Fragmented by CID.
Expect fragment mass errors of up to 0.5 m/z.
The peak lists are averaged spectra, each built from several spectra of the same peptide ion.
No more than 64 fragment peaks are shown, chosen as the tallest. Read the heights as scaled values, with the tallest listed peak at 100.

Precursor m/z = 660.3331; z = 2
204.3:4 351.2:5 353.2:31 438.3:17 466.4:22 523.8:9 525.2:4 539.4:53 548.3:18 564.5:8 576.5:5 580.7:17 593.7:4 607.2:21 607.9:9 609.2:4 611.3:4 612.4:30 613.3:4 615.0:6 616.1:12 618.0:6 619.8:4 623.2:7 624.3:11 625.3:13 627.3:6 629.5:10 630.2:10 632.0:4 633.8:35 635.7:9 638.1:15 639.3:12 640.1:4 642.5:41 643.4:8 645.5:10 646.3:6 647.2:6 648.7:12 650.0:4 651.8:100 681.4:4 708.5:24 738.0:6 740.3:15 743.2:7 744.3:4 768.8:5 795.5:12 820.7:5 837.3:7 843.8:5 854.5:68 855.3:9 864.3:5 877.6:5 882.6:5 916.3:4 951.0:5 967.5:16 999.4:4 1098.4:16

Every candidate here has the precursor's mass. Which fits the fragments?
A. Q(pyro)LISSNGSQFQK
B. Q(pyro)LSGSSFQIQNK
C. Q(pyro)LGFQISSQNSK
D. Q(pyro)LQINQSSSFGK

Choice D (Q(pyro)LQINQSSSFGK).

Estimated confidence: 99%
Fragment matches:
y2 204.3
y3 351.2
y4 438.3
y6 612.4
y7 740.3
y8 854.5
y9 967.5
y10^2+ 548.3
b3 353.2
b4 466.4
b6 708.5
b7 795.5
b8 882.6
y10-18^2+ 539.4
parent-18^2+ 651.8
y6 isotope 613.3